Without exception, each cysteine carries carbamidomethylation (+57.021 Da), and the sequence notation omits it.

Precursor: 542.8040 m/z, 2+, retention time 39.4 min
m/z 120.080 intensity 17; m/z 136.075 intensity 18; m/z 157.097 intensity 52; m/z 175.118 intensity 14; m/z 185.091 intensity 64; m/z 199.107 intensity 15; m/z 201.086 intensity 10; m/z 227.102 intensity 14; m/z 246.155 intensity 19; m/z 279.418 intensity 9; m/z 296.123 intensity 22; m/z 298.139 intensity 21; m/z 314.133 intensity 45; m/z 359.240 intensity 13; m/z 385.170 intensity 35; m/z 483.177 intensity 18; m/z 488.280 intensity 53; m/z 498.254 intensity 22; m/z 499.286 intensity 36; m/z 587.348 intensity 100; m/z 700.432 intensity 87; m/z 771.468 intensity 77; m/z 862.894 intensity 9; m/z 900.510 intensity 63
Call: SPEALVELAR
P(correct): 99%
Chemical formula: C47H81N13O16 | Mass error: +0.9 ppm | Bond coverage: 9 of 9 | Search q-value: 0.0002 | Protein's organism: Mycolicibacterium smegmatis | Stretches of unproven order: none
Peaks accounted for:
| m/z | ion |
|---|---|
| 587.348 | y5 |
| 700.432 | y6 |
| 771.468 | y7 |
| 185.091 | b2 |
| 900.510 | y8 |
| 488.280 | y4 |
| 157.097 | a2 |
| 314.133 | b3 |
| 499.286 | y9²⁺ |
| 385.170 | b4 |
| 498.254 | b5 |
| 296.123 | b3-H2O |
| 298.139 | internal PEA |
| 246.155 | y2 |
| 199.107 | internal PE-CO |
| 227.102 | internal PE |
| 175.118 | y1 |
| 359.240 | y3 |
| 201.086 | internal EA |

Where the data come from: The sample was prepared from Mycolicibacterium smegmatis. The sample: material: cells; genotype: CarD-FLAG; treatment: anhydrotetracycline induction; dose: 1 ng/mL anhydrotetracycline; time: exponential phase (6 h); medium: Middlebrook 7H9 with 0.2% glycerol and 0.05% Tween 80; extract: anti-FLAG immunoprecipitation eluate. Cleavage enzyme: trypsin. Spectra were recorded on Orbitrap Fusion Lumos using HCD fragmentation.